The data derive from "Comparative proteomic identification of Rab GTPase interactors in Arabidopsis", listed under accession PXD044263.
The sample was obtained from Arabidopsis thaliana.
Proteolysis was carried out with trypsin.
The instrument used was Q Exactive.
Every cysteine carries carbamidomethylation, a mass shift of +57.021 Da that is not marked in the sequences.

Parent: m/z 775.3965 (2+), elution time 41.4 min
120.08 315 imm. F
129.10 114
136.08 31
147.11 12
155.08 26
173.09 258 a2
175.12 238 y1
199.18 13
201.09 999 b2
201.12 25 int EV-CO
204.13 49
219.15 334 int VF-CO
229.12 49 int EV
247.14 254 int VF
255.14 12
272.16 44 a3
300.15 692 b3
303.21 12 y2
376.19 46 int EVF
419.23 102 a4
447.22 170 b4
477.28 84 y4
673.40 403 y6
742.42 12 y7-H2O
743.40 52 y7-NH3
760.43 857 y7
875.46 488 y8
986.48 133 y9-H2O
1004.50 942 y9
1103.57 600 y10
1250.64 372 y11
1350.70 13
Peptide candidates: {"AEVFVEDSPVSSKR": 0.99}
Chemical formula: C67H108N18O24; Precursor error: +0.0 ppm; Bonds covered: 10 of 13; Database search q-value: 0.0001